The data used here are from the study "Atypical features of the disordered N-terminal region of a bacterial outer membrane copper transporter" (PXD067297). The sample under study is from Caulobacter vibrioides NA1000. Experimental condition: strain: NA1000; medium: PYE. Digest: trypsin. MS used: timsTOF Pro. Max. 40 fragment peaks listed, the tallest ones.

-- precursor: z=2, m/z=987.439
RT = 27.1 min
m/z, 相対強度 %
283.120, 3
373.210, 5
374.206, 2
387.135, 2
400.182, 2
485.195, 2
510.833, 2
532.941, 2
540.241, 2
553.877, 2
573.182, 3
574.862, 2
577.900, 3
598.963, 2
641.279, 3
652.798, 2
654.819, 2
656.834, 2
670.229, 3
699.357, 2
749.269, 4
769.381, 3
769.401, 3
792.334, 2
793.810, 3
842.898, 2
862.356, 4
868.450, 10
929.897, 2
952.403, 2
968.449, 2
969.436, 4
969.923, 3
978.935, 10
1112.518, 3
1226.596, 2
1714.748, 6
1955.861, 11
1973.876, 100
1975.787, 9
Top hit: ASTEGGMDIEDVAHSTPEK (confidence 90%)
Elemental formula: C80H128N22O34S | Backbone bonds with an ion: 6 of 18 | Source protein: Succinate--CoA ligase [ADP-forming] subunit beta (sucC, B8GYZ1) | Location: 135-153
Fragment ions: {"y3": 373.210, "y7": 769.381, "y8": 868.450, "y10": 1112.518, "y16": 1714.748, "b8": 749.269, "b9": 862.356, "b6-H2O": 485.195, "b16-H2O^2": 792.334, "precursor-NH3^2": 978.935, "precursor": 1973.876}